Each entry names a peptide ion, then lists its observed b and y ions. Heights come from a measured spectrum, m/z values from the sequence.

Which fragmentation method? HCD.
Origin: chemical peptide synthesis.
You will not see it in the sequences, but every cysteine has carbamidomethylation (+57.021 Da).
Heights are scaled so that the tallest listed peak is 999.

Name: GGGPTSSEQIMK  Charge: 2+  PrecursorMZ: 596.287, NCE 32
115.050 50 b2
147.113 240 y1
172.072 70 b3
269.124 90 b4
278.153 430 y2
370.172 90 b5
391.237 160 y3
457.204 40 b6
510.755 879 y9(2+)
519.296 120 y4
539.266 90 y10(2+)
648.339 180 y5
673.279 10 b8
735.371 649 y6
801.337 30 b9
822.403 999 y7
914.421 30 b10
923.450 649 y8
1020.503 100 y9
1077.525 30 y10

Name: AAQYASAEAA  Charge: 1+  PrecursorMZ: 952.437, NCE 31
143.081 170 b2
271.140 999 b3
290.135 50 y3
434.203 529 b4
448.204 40 y5
505.241 490 b5
519.241 50 y6
592.273 250 b6
663.310 170 b7
682.304 70 y7
792.352 270 b8
863.389 60 b9

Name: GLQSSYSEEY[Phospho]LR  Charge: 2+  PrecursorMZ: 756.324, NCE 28
171.113 210 b2
175.119 50 y1
288.203 50 y2
299.171 190 b3
386.203 40 b4
531.233 120 y3
660.275 140 y4
671.272 50 y10(2+)
789.318 160 y5
876.350 749 y6
1039.413 679 y7
1126.445 500 y8
1213.477 999 y9

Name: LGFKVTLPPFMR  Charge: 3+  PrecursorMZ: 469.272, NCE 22
171.113 10 b2
275.644 30 y4(2+)
323.700 10 b6(2+)
324.170 999 y5(2+)
380.242 30 b7(2+)
428.768 20 b8(2+)
453.228 30 y3
545.345 20 b5
550.281 450 y4
618.352 10 y10(2+)
646.392 120 b6
646.863 40 y11(2+)
647.333 270 y5
759.476 420 b7

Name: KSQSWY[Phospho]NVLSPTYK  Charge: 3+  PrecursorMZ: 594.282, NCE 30
147.113 230 y1
254.642 30 y4(2+)
310.176 190 y2
344.193 60 b3
411.224 100 y3
430.671 70 b6(2+)
487.692 50 b7(2+)
508.277 659 y4
537.226 120 b8(2+)
595.309 979 y5
617.304 240 b5
708.393 999 y6
807.461 130 y7
860.334 180 b6
921.504 110 y8
974.377 729 b7
1073.445 280 b8